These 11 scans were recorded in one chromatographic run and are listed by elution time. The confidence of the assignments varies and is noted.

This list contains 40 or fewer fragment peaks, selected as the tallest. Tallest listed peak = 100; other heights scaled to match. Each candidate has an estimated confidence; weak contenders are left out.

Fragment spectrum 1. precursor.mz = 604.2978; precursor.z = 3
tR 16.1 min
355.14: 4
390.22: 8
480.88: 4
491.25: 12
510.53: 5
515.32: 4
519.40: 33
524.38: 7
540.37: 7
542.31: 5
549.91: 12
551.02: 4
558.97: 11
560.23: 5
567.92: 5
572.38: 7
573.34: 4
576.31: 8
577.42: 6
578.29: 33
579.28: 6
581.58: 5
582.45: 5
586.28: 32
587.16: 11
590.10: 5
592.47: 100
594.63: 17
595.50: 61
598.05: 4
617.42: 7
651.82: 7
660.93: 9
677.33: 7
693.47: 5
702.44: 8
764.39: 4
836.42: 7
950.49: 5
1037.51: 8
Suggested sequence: QLEKSTSDASSVSTSQR - 99%
Mods: none
Molecular formula: C71H123N23O32
Precursor error: +0.6 ppm
Observed mass: 1809.872 Da
Peptide ends: one end was not made by the enzyme
Ions assigned: y3 (390.22); y4 (491.25); y10++ (519.40); b10++ (524.38); b11-H2O++ (558.97); y5-H2O (560.23); b11++ (567.92); y5 (578.29); y5 isotope (579.28); b5 (586.28); b5 isotope (587.16); b12++ (617.42); b13-H2O++ (651.82); b13++ (660.93); y6 (677.33); y7 (764.39); y10 (1037.51)

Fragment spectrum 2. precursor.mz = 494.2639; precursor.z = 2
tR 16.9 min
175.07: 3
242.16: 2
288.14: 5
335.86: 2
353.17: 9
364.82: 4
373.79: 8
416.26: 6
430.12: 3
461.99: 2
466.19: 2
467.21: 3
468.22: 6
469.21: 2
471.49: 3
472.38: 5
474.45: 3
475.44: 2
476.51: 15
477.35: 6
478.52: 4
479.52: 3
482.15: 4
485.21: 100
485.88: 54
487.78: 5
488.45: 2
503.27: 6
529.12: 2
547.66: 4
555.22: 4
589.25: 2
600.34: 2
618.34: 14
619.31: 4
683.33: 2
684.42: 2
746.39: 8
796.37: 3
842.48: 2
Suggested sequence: QIQDSQLR - 99%
Mods: none
Molecular formula: C40H70N14O15
Precursor error: -1.3 ppm
Observed mass: 986.513 Da
Peptide ends: one end was not made by the enzyme
Ions assigned: y1 (175.07); b2 (242.16); y2 (288.14); b3-NH3 (353.17); y3 (416.26); b4-H2O (467.21); b4-NH3 (468.22); b4-NH3 isotope (469.21); y4 (503.27); b5-NH3 (555.22); y5-H2O (600.34); y5 (618.34); y5 isotope (619.31); b6-NH3 (683.33); y6 (746.39); b7-NH3 (796.37); y7-NH3 (842.48)

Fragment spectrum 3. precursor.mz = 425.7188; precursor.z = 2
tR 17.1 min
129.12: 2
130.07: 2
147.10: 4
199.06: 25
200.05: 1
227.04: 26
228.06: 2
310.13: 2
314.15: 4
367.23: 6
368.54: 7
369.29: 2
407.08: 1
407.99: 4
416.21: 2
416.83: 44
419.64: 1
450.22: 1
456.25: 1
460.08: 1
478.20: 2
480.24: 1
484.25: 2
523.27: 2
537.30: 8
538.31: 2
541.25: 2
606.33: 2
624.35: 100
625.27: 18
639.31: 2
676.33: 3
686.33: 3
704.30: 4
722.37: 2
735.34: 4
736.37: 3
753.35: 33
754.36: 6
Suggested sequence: PESGLGYK - 99%
Mods: none
Molecular formula: C38H59N9O13
Precursor error: -0.2 ppm
Observed mass: 849.423 Da
Peptide ends: one end was not made by the enzyme
Ions assigned: y1 (147.10); a2 (199.06); b2 (227.04); y2 (310.13); b3 (314.15); y3 (367.23); parent-H2O++ (416.83); b5 (484.25); y5 (537.30); y5 isotope (538.31); y6 (624.35); y6 isotope (625.27); a7 (676.33); b7-H2O (686.33); b7 (704.30); y7-H2O (735.34); y7 (753.35); y7 isotope (754.36)

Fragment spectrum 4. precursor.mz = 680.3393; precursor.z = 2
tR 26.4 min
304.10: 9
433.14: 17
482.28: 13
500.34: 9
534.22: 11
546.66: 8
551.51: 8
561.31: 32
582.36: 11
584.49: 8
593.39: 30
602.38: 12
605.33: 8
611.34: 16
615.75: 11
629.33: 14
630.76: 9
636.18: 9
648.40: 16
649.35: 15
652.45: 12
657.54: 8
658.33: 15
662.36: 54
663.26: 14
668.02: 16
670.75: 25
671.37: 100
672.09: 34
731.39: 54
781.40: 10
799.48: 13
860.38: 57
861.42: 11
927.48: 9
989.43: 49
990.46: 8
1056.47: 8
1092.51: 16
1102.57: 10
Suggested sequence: VGTLEEGIQEER - 99%
Mods: none
Molecular formula: C56H94N16O23
Precursor error: -2.7 ppm
Observed mass: 1358.664 Da
Peptide ends: one end was not made by the enzyme
Ions assigned: y2 (304.10); y3 (433.14); b5-H2O (482.28); b5 (500.34); y4 (561.31); y10++ (602.38); b6-H2O (611.34); b6 (629.33); y11++ (630.76); y5-NH3 (657.54); a7 (658.33); parent-H2O++ (671.37); y6 (731.39); b8-H2O (781.40); b8 (799.48); y7 (860.38); y7 isotope (861.42); b9 (927.48); y8 (989.43); y8 isotope (990.46); b10 (1056.47); y9 (1102.57)

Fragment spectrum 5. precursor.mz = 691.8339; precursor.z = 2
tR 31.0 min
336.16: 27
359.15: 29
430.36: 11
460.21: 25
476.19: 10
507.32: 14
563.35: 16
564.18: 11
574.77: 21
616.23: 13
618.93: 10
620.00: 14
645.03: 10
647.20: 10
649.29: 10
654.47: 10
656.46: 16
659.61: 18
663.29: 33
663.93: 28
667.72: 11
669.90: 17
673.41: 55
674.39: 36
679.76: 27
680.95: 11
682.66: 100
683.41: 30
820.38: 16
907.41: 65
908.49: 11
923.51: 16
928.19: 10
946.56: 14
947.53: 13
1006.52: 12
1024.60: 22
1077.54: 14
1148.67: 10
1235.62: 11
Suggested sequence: FSAGLSSC[Carbamidomethyl]ITPDK - 99%
Mods: carbamidomethylation on C8
Molecular formula: C59H95N15O21S
Precursor error: -1.1 ppm
Observed mass: 1381.653 Da
Peptide ends: one end was not made by the enzyme
Ions assigned: y3 (359.15); y4 (460.21); b5 (476.19); b6 (563.35); y11++ (574.77); parent-H2O++ (682.66); y7 (820.38); y8 (907.41); y8 isotope (908.49); b9 (923.51); b10-H2O (1006.52); b10 (1024.60); y10 (1077.54); y11 (1148.67); y12 (1235.62)

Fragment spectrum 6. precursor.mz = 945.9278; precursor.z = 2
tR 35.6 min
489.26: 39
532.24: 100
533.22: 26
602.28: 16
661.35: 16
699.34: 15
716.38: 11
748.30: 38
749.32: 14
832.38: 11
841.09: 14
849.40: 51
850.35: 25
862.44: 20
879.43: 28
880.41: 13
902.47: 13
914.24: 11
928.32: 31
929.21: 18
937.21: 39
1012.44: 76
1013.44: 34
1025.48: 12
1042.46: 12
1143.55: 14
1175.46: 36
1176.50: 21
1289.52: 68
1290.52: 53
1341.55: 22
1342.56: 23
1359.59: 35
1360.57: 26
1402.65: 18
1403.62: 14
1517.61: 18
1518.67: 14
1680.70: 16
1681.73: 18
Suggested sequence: PIYDINYYTSEPC[Carbamidomethyl]QK - 90%
Mods: carbamidomethylation on C13
Molecular formula: C85H123N19O28S
Precursor error: -5.0 ppm
Observed mass: 1889.841 Da
Peptide ends: one end was not made by the enzyme
Ions assigned: b4 (489.26); y4 (532.24); y4 isotope (533.22); b5 (602.28); y5 (661.35); b6-NH3 (699.34); b6 (716.38); y6 (748.30); y6 isotope (749.32); y7-NH3 (832.38); y13++ (841.09); y7 (849.40); y7 isotope (850.35); b7-NH3 (862.44); b7 (879.43); b7 isotope (880.41); parent-H2O++ (937.21); y8 (1012.44); y8 isotope (1013.44); b8-NH3 (1025.48); b8 (1042.46); b9 (1143.55); y9 (1175.46); y9 isotope (1176.50); y10 (1289.52); y10 isotope (1290.52); b11-H2O (1341.55); b11-NH3 (1342.56); b11 (1359.59); b11 isotope (1360.57); y11 (1402.65); y11 isotope (1403.62); y12 (1517.61); y12 isotope (1518.67); y13 (1680.70); y13 isotope (1681.73)

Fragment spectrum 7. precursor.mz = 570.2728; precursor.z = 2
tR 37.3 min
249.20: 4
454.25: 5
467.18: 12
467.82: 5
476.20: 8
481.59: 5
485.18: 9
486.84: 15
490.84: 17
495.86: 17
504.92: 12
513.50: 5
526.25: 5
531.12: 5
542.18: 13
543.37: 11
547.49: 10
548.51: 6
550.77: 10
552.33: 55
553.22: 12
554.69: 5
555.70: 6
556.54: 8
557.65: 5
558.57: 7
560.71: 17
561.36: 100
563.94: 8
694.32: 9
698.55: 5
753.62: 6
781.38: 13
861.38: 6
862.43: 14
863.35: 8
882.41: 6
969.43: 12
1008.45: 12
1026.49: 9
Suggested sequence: LGSTSYHDFL - 99%
Mods: none
Molecular formula: C52H74N12O17
Precursor error: +1.4 ppm
Observed mass: 1138.531 Da
Peptide ends: one end was not made by the enzyme
Ions assigned: y8-H2O++ (476.20); y8++ (485.18); b9++ or y9-H2O++ (504.92); y4 (531.12); parent-H2O++ (561.36); y5 (694.32); y6 (781.38); b8 (861.38); y7 (882.41); y8 (969.43); b9 (1008.45); y9 (1026.49)

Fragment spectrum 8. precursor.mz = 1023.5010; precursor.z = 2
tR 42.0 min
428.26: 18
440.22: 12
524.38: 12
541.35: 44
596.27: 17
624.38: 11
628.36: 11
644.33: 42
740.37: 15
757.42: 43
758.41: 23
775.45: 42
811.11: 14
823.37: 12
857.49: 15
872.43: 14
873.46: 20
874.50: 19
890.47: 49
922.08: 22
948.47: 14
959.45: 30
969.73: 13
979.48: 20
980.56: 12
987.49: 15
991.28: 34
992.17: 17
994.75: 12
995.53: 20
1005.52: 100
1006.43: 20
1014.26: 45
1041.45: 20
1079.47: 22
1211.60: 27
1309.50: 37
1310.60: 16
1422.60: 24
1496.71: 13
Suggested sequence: PGGLDAIITEGGENFSQGQR - 60%; IYPHLLC[Carbamidomethyl]STSVQENKEQ - 10%
Observed mass: 2044.987 Da
Ions assigned for the first candidate: b5 (440.22); a7 (596.27); b7 (624.38); y8-NH3 (948.47); parent-H2O++ (1014.26); y10 (1079.47); y12 (1309.50); y12 isotope (1310.60); y13 (1422.60)

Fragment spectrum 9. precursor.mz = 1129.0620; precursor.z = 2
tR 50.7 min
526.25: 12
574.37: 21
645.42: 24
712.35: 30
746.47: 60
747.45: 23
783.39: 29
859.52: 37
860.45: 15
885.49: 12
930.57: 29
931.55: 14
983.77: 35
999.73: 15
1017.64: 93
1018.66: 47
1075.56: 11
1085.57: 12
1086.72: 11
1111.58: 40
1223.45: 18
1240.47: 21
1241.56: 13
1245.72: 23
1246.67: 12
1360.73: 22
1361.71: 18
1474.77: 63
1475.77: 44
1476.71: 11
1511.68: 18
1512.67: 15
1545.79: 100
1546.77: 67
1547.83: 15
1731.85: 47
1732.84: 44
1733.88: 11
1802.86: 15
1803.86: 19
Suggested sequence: YQYAWANDDISALTASNLLK - 99%
Mods: none
Molecular formula: C102H153N25O33
Precursor error: +1.4 ppm
Observed mass: 2256.109 Da
Peptide ends: one end was not made by the enzyme
Ions assigned: b4 (526.25); y5 (574.37); y6 (645.42); b5 (712.35); y7 (746.47); y7 isotope (747.45); b6 (783.39); y8 (859.52); y8 isotope (860.45); y9 (930.57); y9 isotope (931.55); y18++ (983.77); y10 (1017.64); y10 isotope (1018.66); b10-NH3 (1223.45); b10 (1240.47); b10 isotope (1241.56); y12 (1245.72); y12 isotope (1246.67); y13 (1360.73); y13 isotope (1361.71); y14 (1474.77); y14 isotope (1475.77); b13 (1511.68); b13 isotope (1512.67); y15 (1545.79); y15 isotope (1546.77); y16 (1731.85); y16 isotope (1732.84); y17 (1802.86); y17 isotope (1803.86)

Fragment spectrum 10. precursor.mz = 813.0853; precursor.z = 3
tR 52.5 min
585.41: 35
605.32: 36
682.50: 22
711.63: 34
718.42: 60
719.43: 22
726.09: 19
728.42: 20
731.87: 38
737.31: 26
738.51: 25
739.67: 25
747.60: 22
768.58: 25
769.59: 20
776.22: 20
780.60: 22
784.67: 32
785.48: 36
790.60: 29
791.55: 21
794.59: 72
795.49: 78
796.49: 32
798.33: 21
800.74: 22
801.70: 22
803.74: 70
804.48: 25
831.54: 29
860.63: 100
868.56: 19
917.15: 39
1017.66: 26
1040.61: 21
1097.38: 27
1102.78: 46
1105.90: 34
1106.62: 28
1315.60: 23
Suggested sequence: LIWTEDGHSYIYQLLNSGLSK - 90%
Mods: none
Molecular formula: C112H169N27O34
Precursor error: +0.6 ppm
Observed mass: 2436.234 Da
Peptide ends: one end was not made by the enzyme
Ions assigned: y6 (605.32); y7 (718.42); y7 isotope (719.43); b12++ (739.67); b13++ (803.74); y8 (831.54); b14++ (860.63); b15++ (917.15); b17++ (1017.66); b19++ (1102.78); y19++ (1105.90); b11 (1315.60)

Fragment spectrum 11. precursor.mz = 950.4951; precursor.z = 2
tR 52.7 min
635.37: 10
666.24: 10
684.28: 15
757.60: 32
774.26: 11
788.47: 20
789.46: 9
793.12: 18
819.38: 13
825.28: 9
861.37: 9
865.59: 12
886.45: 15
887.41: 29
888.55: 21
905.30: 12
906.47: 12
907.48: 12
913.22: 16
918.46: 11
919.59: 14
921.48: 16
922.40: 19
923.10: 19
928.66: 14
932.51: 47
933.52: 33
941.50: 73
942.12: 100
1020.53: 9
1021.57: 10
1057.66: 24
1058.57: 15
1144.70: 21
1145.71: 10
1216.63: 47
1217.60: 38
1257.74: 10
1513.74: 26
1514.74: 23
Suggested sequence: VSEAPSLPVVFIDGHYLG - 90%
Mods: none
Molecular formula: C89H134N20O26
Precursor error: -1.1 ppm
Observed mass: 1898.976 Da
Peptide ends: one end was not made by the enzyme
Ions assigned: b7-H2O (666.24); b7 (684.28); y14++ (757.60); y7 (774.26); y15++ (793.12); y8 (921.48); parent-H2O++ (941.50); y9 (1020.53); y11 (1216.63); y11 isotope (1217.60); y14 (1513.74); y14 isotope (1514.74)

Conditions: Sample details: run type: standard; material: synthetic tryptic peptide pool. Acquired on Orbitrap Fusion ETD with CID. MS2 resolution: low (0.5 m/z tolerance). These are synthetic peptides, not a digest.